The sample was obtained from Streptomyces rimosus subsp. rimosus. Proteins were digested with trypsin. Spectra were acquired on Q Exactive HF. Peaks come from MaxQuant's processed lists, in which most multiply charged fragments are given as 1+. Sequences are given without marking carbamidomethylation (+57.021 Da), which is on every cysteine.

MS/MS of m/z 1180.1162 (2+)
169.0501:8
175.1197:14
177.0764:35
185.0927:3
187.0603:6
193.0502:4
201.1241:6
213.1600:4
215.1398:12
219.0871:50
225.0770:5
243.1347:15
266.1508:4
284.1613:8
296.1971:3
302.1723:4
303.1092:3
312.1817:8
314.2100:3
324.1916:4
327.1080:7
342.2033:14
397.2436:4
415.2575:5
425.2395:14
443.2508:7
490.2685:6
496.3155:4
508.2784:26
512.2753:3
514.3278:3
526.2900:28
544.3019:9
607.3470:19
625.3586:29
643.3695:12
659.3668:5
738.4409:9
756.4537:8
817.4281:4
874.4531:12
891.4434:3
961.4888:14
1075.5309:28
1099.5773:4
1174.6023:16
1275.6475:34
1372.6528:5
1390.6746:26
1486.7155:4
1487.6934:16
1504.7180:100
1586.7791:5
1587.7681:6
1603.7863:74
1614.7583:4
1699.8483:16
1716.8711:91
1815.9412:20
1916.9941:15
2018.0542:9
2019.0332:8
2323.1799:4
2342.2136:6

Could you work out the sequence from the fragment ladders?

Taking the precursor at m/z 1180.1162 with its charge of 2+, we get a neutral mass of 2358.218 Da.

y ions read from the C-terminal end; the starting point is water plus a proton (19.018):
y1 175.1197: +156.1019 = R
y2 312.1817: +137.0620 = H
y 659.3668: +347.1851 = residues not identified by this step
y 817.4281: +158.0613 = possibly A + S, or G + T
y 874.4531: +57.0250 = G
y 961.4888: +87.0357 = S
y 1075.5309: +114.0421 = N
y 1174.6023: +99.0714 = V
y 1275.6475: +101.0452 = T
y 1390.6746: +115.0271 = D
y 1504.7180: +114.0434 = N
y 1603.7863: +99.0683 = V
y 1716.8711: +113.0848 = L/I
y 1815.9412: +99.0701 = V
y 1916.9941: +101.0529 = T
y 2018.0542: +101.0601 = T
What is left from the last y ion to MH+: 341.17 = residues not identified by this step

The b ions, taken from the N-terminus, build up from a proton (1.007):
b2 243.1347: +242.1274 = possibly E + L/I, or K + N
b3 342.2033: +99.0686 = V
b4 443.2508: +101.0475 = T
b5 544.3019: +101.0511 = T
b6 643.3695: +99.0676 = V
b7 756.4537: +113.0842 = L/I

These singly charged ions give only part of the sequence: <gap 242.1274>VTTVLVNDTVNSG<gap 158.0613><gap 347.1851>HR. Read L as L or I.

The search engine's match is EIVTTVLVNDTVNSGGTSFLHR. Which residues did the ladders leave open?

EI accounts for the 242.1274 gap (calc. 242.127).
GT accounts for the 158.0613 gap (calc. 158.069).
SFL accounts for the 347.1851 gap (calc. 347.185).
Peptide mass: 2358.218 Da (calculated).

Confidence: firm, 99%
Assignments:
- 175.1197: y_1
- 312.1817: y_2
- 659.3668: y_5
- 817.4281: y_7
- 874.4531: y_8
- 961.4888: y_9
- 1075.5309: y_10
- 1174.6023: y_11
- 1275.6475: y_12
- 1390.6746: y_13
- 1504.7180: y_14
- 1603.7863: y_15
- 1716.8711: y_16
- 1815.9412: y_17
- 1916.9941: y_18
- 2018.0542: y_19
- 243.1347: b_2
- 342.2033: b_3
- 443.2508: b_4
- 544.3019: b_5
- 643.3695: b_6
- 756.4537: b_7
- 1372.6528: y_13-H2O
- 1486.7155: y_14-H2O
- 1487.6934: y_14-NH3
- 1699.8483: y_16-NH3
- 324.1916: b_3-H2O
- 425.2395: b_4-H2O
- 526.2900: b_5-H2O
- 625.3586: b_6-H2O
- 738.4409: b_7-H2O
- 215.1398: a_2
- 314.2100: a_3
- 415.2575: a_4
- 201.1241: int. VT
- 213.1600: int. IV
- 284.1613: int. VTT-H2O
- 302.1723: int. VTT